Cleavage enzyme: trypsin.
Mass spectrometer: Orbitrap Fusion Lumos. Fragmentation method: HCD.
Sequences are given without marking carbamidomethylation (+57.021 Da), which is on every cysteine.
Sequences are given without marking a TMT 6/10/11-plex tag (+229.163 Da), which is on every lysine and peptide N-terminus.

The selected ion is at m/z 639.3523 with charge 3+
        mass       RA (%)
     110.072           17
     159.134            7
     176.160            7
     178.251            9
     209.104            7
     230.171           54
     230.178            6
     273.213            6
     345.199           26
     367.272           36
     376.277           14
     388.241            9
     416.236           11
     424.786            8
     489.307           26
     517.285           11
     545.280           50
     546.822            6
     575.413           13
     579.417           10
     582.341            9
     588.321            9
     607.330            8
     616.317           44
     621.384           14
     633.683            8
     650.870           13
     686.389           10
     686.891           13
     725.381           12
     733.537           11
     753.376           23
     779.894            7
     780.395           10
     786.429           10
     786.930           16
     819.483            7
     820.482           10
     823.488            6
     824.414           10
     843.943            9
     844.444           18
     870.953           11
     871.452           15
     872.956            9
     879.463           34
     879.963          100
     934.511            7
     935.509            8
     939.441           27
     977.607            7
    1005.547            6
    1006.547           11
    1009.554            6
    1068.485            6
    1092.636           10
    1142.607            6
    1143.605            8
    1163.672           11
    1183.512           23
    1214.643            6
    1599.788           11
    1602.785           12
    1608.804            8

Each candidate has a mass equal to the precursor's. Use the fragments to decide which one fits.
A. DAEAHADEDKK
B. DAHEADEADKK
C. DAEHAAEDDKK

A fits best.

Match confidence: 99%
Annotation: cleaved tag (230.17) | b3 (545.28) | b4 (616.32) | y2²⁺ (367.27) | b7 (939.44) | y4²⁺ (489.31) | b1 (345.20) | b9 (1183.51) | b5 (753.38) | immonium H (110.07) | y10²⁺ isotope (786.93) | y1 (376.28) | y8²⁺ isotope (686.89) | y7²⁺ (650.87) | a5 (725.38) | a3 (517.29) | y2 (733.54) | b2 (416.24) | y6 (1163.67) | y5 (1092.64) | y10²⁺ (786.43) | b6 (824.41) | y8²⁺ (686.39) | a4 (588.32) | y6²⁺ (582.34) | a2 (388.24) | precursor-NH3³⁺ (633.68) | y3²⁺ (424.79) | y4 (977.61) | internal-AH (209.10) | y5²⁺ (546.82) | b8 (1068.49)